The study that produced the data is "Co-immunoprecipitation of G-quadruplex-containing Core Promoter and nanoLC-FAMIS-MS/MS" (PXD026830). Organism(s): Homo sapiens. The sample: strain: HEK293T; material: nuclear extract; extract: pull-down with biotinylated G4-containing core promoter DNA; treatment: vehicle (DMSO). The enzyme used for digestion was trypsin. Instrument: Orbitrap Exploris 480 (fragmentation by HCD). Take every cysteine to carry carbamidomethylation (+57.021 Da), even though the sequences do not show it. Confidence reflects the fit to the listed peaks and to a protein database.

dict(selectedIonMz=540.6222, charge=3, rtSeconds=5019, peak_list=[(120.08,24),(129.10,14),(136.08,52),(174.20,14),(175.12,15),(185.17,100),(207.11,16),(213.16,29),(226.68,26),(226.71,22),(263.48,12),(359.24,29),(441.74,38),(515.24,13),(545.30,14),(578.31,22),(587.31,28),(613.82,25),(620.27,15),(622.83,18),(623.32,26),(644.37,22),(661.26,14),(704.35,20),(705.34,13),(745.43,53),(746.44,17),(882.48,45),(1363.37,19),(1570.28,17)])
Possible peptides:
  VLYASGFHTVADLAR (0.99)
Modifications: none
Monoisotopic mass: 1618.8467 Da
Explained intensity: 72%
Bonds covered: 9 of 14
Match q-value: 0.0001
Protein: DNA polymerase theta (POLQ, O75417)
Residues: 809-823
Precursor neutral mass: 1618.845 Da
Order taken from the database: V1-L2, S5-F7, A11-D12, L13-A14
Fragment annotation: F immonium at 120.08, Y immonium at 136.08, y1 at 175.12, a2 at 185.17, b2 at 213.16, y3 at 359.24, y8++ at 441.74, y5 at 545.30, y11-H2O++ at 578.31, y11++ at 587.31, y12-H2O++ at 613.82, y12++ at 622.83, y12++ isotope at 623.32, y6 at 644.37, y13++ at 704.35, y7 at 745.43, y8 at 882.48